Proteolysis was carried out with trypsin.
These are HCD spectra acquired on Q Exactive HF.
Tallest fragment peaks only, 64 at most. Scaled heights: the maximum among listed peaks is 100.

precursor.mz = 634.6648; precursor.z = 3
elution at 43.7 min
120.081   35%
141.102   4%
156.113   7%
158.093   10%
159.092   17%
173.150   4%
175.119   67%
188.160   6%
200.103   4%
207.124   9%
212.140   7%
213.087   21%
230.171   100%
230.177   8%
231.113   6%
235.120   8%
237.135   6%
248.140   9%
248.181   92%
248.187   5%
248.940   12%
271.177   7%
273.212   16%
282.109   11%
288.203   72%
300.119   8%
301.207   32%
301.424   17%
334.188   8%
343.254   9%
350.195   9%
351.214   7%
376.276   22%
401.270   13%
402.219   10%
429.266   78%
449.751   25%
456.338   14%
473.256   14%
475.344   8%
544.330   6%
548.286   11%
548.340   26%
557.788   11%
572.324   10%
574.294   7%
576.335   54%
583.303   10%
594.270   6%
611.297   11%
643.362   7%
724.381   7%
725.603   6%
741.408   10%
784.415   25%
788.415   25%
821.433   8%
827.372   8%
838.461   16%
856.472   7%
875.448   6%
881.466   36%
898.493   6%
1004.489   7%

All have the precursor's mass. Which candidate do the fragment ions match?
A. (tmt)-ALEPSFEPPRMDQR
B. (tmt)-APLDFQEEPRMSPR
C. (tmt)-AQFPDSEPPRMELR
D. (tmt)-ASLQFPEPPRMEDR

Answer: C ((tmt)-AQFPDSEPPRMELR).

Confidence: secure, 99%
Peak labels:
  120.081 imm. F
  158.093 y1-NH3
  175.119 y1
  213.087 int. PD
  230.171 cleaved tag
  271.177 y2-NH3
  273.212 a1
  282.109 int. PDS-H2O
  288.203 y2
  300.119 int. PDS
  301.207 b1
  351.214 int. PPR
  401.270 a2
  429.266 b2
  449.751 y7^2
  548.286 y4
  548.340 a3
  557.788 y9^2
  576.335 b3
  611.297 int. PPRME
  724.381 int. PPRMEL
  784.415 y6-NH3
  788.415 b5
  875.448 b6
  881.466 y7-NH3
  898.493 y7
  1004.489 b7